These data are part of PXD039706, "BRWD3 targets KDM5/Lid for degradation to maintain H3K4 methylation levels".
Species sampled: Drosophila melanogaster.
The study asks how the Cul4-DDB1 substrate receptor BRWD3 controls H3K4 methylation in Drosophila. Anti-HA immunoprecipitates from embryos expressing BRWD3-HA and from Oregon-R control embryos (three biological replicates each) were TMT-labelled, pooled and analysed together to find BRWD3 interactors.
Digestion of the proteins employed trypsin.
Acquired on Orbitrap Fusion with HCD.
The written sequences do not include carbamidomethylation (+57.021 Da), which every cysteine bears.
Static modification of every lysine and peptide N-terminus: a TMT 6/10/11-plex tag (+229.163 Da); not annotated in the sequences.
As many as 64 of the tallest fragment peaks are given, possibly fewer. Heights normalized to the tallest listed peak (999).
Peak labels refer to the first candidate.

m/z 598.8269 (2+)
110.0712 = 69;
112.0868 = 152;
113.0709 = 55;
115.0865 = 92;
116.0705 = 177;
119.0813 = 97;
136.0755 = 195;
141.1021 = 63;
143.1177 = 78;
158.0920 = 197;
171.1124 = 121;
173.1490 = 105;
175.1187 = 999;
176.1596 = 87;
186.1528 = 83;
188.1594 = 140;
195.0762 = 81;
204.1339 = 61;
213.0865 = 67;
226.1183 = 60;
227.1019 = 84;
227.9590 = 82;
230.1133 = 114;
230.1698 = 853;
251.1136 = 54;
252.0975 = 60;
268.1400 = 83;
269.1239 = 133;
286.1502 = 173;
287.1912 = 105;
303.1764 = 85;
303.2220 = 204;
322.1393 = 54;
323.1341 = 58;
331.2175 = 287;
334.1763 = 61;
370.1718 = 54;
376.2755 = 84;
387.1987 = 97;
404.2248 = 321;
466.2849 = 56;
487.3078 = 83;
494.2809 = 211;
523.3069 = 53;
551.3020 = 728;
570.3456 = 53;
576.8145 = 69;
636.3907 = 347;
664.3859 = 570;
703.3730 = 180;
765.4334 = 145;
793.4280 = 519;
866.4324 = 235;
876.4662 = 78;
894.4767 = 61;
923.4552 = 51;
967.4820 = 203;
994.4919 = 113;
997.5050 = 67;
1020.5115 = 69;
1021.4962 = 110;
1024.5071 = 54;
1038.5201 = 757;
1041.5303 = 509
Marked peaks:
ion	m/z
y_1	175.12
whole tag	230.17
b_3	551.30
b_4	664.39
b_5	793.43
a_4	636.39
y_3	404.22
b_1	331.22
y_7	866.43
b_2	494.28
a_1	303.22
y_1-NH3	158.09
immonium Y	136.08
y_6	703.37
y_2-NH3	286.15
immonium R-NH3	112.09
a_5	765.43
internal GL	171.11
internal TQ	230.11
y_3-NH3	387.20
y_2	303.18
internal GL-CO	143.12
b_6-H2O	876.47
b_6	894.48
internal YGL	334.18
a_2	466.28
a_3	523.31
Interpretation: TYGLETQR (prob. 99%)
Mods: only the fixed ones
Formula: C49[13C]4H86N13[15N]O17
Theoretical neutral mass: 1195.6400 Da
Precursor error: -0.6 ppm
Matched intensity: 63%
Cleavages seen: 7 of 7
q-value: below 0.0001
Source protein: LD18835p (Dmel\CG7080, Q9VD35)
Taxon: Drosophila melanogaster
Measured neutral mass: 1195.639 Da
Stretches of unproven order: none